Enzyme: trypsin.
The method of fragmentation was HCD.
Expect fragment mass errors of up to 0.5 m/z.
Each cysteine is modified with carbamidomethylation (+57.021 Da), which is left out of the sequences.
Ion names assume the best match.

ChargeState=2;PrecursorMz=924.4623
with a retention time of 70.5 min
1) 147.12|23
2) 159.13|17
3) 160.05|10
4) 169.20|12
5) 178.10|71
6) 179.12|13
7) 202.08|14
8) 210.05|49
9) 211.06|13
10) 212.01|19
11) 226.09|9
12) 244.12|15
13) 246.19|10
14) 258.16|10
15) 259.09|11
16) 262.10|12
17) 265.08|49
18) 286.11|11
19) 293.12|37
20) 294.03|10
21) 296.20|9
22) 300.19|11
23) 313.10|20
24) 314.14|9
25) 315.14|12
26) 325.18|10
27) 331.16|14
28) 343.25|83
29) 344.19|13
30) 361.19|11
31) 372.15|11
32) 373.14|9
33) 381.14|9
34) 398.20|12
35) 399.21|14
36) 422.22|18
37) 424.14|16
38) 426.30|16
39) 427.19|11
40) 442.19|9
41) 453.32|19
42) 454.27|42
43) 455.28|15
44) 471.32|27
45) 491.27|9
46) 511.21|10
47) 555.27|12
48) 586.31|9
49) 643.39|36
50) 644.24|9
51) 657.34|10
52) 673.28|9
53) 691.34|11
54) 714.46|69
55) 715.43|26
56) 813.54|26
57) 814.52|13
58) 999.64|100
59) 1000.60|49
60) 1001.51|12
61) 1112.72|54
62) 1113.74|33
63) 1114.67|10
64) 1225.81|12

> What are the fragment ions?
999.64 is y9+ | 343.25 is y3+ | 714.46 is y7+ | 1112.72 is y10+ | 265.08 is a2+ | 1000.60 is y9+ isotope | 454.27 is y4-NH3+ | 293.12 is b2+ | 643.39 is y6+ | 1113.74 is y10+ isotope | 471.32 is y4+ | 715.43 is y7+ isotope | 813.54 is y8+ | 147.12 is y1+ | 453.32 is y4-H2O+ | 422.22 is b3+ | 159.13 is immonium W | 455.28 is y4-NH3+ isotope | 814.52 is y8+ isotope | 1225.81 is y11+ | 246.19 is y2+ | 325.18 is y3-H2O+ | 644.24 is y6+ isotope | 586.31 is y5+

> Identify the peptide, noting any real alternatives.
YEENSLIWVAGDQPVK (0.99)

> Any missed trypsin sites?
The peptide contains none.

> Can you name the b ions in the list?
b2 and b3.

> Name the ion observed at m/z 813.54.
At m/z 813.54: y8+, corresponding to the last 8 residues (VAGDQPVK), charge 1+.